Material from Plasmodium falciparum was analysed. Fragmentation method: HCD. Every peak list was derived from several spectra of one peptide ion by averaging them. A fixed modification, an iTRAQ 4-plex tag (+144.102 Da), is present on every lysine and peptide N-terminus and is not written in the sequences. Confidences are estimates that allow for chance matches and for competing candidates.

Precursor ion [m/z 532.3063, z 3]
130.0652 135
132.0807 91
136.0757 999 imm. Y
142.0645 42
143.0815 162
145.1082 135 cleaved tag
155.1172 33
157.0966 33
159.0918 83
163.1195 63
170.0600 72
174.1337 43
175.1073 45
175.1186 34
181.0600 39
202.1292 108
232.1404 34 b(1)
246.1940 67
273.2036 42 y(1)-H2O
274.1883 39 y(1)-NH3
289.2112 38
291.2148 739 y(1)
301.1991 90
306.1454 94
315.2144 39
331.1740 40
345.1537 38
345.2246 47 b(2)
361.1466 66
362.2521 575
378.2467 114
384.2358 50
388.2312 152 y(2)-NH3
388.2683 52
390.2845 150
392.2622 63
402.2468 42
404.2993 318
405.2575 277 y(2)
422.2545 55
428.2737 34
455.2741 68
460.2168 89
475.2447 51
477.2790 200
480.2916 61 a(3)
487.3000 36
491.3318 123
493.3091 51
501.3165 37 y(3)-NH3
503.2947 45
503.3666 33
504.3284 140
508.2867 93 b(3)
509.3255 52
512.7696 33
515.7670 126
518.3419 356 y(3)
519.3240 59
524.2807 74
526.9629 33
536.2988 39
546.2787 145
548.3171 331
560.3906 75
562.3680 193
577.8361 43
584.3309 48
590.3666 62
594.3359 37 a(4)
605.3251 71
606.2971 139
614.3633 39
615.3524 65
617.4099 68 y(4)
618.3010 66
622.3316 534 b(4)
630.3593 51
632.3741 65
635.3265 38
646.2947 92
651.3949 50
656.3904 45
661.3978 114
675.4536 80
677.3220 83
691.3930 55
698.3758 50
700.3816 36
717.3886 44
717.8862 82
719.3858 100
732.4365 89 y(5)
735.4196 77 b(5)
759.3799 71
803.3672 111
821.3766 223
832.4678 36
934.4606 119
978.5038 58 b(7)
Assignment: SLYNIQDVLNK
How sure: 0.99
PTMs: only the fixed ones | Calculated mass: 1593.8970 Da | Explained intensity: 36% | Protein match: Putative histone-lysine N-methyltransferase 1 (SET1, C6KTD2) | Species: Plasmodium falciparum | Residues whose order the peaks leave open: none